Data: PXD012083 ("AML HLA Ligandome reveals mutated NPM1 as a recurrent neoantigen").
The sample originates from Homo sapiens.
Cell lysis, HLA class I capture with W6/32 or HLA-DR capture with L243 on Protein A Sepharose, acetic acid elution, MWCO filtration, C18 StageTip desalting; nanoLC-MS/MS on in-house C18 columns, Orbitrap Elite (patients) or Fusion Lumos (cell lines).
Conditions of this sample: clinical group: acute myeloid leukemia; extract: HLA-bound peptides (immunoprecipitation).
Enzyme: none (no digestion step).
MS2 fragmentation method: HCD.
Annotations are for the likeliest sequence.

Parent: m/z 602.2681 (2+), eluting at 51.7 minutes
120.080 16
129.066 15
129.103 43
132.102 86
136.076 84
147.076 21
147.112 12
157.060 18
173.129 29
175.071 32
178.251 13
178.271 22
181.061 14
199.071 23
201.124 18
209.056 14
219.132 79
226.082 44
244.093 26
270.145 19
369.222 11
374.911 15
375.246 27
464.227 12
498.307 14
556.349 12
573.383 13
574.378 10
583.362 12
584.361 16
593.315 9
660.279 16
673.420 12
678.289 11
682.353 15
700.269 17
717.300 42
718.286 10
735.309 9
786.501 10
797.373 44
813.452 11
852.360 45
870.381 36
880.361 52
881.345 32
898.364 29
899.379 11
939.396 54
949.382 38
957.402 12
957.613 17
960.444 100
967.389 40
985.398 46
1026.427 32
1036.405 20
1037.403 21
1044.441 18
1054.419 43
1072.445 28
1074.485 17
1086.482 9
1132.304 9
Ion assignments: 132.102 y1 | 219.132 y2 | 682.353 y6 | 797.373 y7 | 960.444 y8 | 1074.485 y9 | 244.093 b2 | 678.289 b5 | 735.309 b6 | 898.364 b7 | 985.398 b8 | 1072.445 b9 | 201.124 y2-H2O | 226.082 b2-H2O | 660.279 b5-H2O | 717.300 b6-H2O | 718.286 b6-NH3 | 880.361 b7-H2O | 881.345 b7-NH3 | 967.389 b8-H2O | 1054.419 b9-H2O | 957.402 a8 | 1044.441 a9 | 147.076 internal SS-CO | 157.060 internal SS-H2O | 175.071 internal SS | 464.227 internal RGYS | 136.076 immonium Y
Best candidate: ENYDRGYSSL
Reliability: high
Alternatives: none
PTMs: none | Formula: C51H74N14O20 | Theoretical neutral mass: 1202.5204 Da | Mass error: +1.1 ppm | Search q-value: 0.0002 | Protein: Probable ATP-dependent RNA helicase DDX5 (DDX5, P17844) | Position in protein: 512-521 | Neutral mass: 1202.522 Da